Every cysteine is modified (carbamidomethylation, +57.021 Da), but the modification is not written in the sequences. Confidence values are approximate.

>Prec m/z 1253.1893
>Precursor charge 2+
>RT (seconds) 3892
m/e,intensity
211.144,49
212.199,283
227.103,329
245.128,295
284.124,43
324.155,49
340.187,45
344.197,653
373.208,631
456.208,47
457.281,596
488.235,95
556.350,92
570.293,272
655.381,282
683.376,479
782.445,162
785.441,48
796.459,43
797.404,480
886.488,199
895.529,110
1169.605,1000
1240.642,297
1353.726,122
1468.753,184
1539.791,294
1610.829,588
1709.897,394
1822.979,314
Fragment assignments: 373.208 is y3 +PEK; 488.235 is y4 +D; 785.441 is y7 +ALL; 886.488 is y8 +T; 1169.605 is y11 +PAD; 1240.642 is y12 +A; 1353.726 is y13 +L; 1468.753 is y14 +D; 1539.791 is y15 +A; 1610.829 is y16 +A; 1709.897 is y17 +V; 1822.979 is y18 +L; 211.144 is b2 +LP; 340.187 is b3 +E; 683.376 is b6 +PFV; 796.459 is b7 +L; 895.529 is b8 +V; 797.404 is y16-NH3++; 655.381 is a6; 227.103 is int(PE); 245.128 is int(PF); 284.124 is int(PAD); 324.155 is int(PEP); 344.197 is int(PFV); 456.208 is int(PADTA); 457.281 is int(PFVL); 556.350 is int(PFVLV); 570.293 is int(PEPFV)
Proposed sequence: LPEPFVLVAADLAPADTALLDPEK
Posterior probability: 99%
Other candidates: n/a
Modifications: none
Chemical formula: C116H185N25O36
Precursor error: +9.0 ppm
Matched intensity: 95%
Cleavages seen: 14 of 23
Neutral mass: 2504.364 Da
Termini: one end was not made by the enzyme
Residues whose order the peaks leave open: L1-P2, P4-V6, P14-D16, A18-L20, P22-K24

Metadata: Protease used: trypsin. The mass spectrometer was Q Exactive HF.